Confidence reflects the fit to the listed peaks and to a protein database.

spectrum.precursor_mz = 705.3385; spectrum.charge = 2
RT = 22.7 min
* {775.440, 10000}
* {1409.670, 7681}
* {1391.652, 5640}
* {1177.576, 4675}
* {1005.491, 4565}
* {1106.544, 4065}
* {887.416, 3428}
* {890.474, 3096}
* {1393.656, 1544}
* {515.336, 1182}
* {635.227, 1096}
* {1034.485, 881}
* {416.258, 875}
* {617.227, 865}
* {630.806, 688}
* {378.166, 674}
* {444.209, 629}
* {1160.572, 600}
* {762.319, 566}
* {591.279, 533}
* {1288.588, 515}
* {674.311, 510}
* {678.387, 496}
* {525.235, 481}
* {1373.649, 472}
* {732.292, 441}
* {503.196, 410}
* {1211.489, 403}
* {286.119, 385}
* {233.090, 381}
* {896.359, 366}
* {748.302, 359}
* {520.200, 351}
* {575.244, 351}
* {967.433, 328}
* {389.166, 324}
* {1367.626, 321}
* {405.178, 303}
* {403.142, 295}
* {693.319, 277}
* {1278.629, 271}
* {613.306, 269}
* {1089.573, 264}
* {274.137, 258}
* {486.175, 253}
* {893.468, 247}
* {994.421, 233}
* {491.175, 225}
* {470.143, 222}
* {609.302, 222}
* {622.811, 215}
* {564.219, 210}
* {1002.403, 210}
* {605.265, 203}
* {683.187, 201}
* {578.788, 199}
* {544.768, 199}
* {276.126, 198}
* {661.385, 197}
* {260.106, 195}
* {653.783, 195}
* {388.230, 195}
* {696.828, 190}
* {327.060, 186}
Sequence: MTATDDPYVLQR
Estimated probability: 99%
Mods: none
Elemental formula: C60H96N16O21S
Mass error: -2.3 ppm
Matched intensity: 66%
Bond coverage: 9 of 11
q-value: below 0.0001
Identified fragments:
* {775.440, 10000} [y6]
* {1409.670, 7681} [parent]
* {1391.652, 5640} [unknown]
* {1177.576, 4675} [y10]
* {1005.491, 4565} [y8]
* {1106.544, 4065} [y9]
* {887.416, 3428} [unknown]
* {890.474, 3096} [y7]
* {1393.656, 1544} [unknown]
* {515.336, 1182} [y4]
* {635.227, 1096} [b6]
* {1034.485, 881} [unknown]
* {416.258, 875} [y3]
* {617.227, 865} [b6-H2O]
* {630.806, 688} [y11-H2O^2]
* {378.166, 674} [unknown]
* {444.209, 629} [unknown]
* {1160.572, 600} [y10-NH3]
* {762.319, 566} [unknown]
* {591.279, 533} [unknown]
* {1288.588, 515} [unknown]
* {674.311, 510} [unknown]
* {678.387, 496} [y5]
* {525.235, 481} [unknown]
* {1373.649, 472} [unknown]
* {732.292, 441} [b7]
* {503.196, 410} [unknown]
* {1211.489, 403} [unknown]
* {286.119, 385} [b3-H2O]
* {233.090, 381} [b2]
* {896.359, 366} [unknown]
* {748.302, 359} [unknown]
* {520.200, 351} [b5]
* {575.244, 351} [unknown]
* {967.433, 328} [unknown]
* {389.166, 324} [TATD internal]
* {1367.626, 321} [unknown]
* {405.178, 303} [b4]
* {403.142, 295} [ATDD internal]
* {693.319, 277} [unknown]
* {1278.629, 271} [y11]
* {613.306, 269} [unknown]
* {1089.573, 264} [unknown]
* {274.137, 258} [TAT internal]
* {486.175, 253} [unknown]
* {893.468, 247} [unknown]
* {994.421, 233} [b9]
* {491.175, 225} [DDPY internal]
* {470.143, 222} [unknown]
* {609.302, 222} [unknown]
* {622.811, 215} [unknown]
* {564.219, 210} [unknown]
* {1002.403, 210} [unknown]
* {605.265, 203} [unknown]
* {683.187, 201} [unknown]
* {578.788, 199} [unknown]
* {544.768, 199} [y9-H2O^2]
* {276.126, 198} [unknown]
* {661.385, 197} [unknown]
* {260.106, 195} [unknown]
* {653.783, 195} [unknown]
* {388.230, 195} [y6^2]
* {696.828, 190} [parent-NH3^2]
* {327.060, 186} [unknown]
Likely interfering peptide: TEFFPAQSEAER (2+, m/z 706.33): b3 378.166, b4 525.235, b6 693.319, y8 887.416, y9 1034.485

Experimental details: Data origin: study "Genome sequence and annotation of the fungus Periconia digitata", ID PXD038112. The sample is from Periconia digitata. Experimental condition: strain: Y3 (CNCM I-4278); material: mycelium. The proteins were cleaved with trypsin. Run on timsTOF Pro.